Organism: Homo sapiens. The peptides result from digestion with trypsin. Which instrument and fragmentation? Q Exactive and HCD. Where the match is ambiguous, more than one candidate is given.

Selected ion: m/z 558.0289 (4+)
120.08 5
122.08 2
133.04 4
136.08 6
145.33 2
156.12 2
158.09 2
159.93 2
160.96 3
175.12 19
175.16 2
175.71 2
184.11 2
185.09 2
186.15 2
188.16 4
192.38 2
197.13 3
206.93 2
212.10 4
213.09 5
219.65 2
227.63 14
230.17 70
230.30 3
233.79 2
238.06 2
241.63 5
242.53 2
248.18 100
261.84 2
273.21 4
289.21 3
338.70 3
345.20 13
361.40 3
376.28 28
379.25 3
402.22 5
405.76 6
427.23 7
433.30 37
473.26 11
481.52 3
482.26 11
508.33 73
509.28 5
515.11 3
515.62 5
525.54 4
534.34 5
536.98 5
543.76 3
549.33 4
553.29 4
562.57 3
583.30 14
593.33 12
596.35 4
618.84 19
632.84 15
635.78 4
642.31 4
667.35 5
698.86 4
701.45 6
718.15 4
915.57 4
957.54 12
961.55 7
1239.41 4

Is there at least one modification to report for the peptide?
Yes. On the peptide: a TMT 6/10/11-plex tag on the N-terminus, carbamidomethylation on C10, carbamidomethylation on C13 and a TMT 6/10/11-plex tag on K15.

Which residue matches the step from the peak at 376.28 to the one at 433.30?
Difference 57.02, in line with glycine (G) (residue mass 57.02).

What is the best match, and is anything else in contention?
1. [TMT6plex]-DHAPDRPFVC[Carbamidomethyl]PDC[Carbamidomethyl]GK[TMT6plex] - 99%

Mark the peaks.
120.08 is F immonium | 133.04 is C(cam) immonium | 230.17 is cleaved tag | 241.63 is b2(2+) | 345.20 is b1 | 376.28 is y1 | 433.30 is y2 | 482.26 is b2 | 553.29 is b3 | 583.30 is b8(2+) | 593.33 is y3 | 632.84 is b9(2+)